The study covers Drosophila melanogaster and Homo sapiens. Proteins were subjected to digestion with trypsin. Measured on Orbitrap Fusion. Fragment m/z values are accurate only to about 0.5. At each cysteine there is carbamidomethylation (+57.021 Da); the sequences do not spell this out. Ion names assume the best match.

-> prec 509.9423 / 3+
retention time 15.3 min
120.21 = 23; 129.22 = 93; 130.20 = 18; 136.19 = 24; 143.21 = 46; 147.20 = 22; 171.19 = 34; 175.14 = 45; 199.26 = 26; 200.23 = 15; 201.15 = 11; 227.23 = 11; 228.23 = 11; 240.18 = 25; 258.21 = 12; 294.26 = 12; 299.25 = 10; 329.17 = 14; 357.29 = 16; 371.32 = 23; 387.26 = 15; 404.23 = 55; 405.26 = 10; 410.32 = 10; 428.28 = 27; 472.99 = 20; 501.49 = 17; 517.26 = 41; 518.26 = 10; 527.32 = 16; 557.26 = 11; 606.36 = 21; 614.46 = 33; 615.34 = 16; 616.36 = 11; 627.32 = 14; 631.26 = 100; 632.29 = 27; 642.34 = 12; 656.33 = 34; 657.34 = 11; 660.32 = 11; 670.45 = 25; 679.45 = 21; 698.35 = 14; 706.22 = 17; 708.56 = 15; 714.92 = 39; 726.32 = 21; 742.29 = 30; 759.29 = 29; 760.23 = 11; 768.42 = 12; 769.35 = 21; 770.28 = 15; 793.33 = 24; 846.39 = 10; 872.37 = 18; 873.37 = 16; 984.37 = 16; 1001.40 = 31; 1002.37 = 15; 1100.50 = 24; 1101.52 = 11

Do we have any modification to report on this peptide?
Negative.

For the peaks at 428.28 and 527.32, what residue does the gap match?
Here the gap is 99.04, a match for valine (V) with its residue mass of 99.07.

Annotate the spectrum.
175.14 (y1); 404.23 (y3); 517.26 (y4); 631.26 (y5); 759.29 (y6); 872.37 (y7); 1001.40 (y8); 501.49 (y8 2+); 1100.50 (y9); 679.45 (y11 2+); 714.92 (y12 2+); 171.19 (b2); 428.28 (b4); 527.32 (b5); 656.33 (b6); 329.17 (b6 2+); 769.35 (b7); 143.21 (a2); 410.32 (y10 3+ or b4-H2O); 405.26 (y3 iso1); 518.26 (y4 iso1); 632.29 (y5 iso1); 657.34 (b6 iso1); 760.23 (y6 iso1); 1002.37 (y8 iso1); 1101.52 (y9 iso1)

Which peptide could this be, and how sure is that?
VAEKVELQNLNDR
Probability: 0.99

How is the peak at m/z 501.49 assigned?
Peak m/z 501.49 -> y8 2+: the last 8 residues (ELQNLNDR), charge 2+.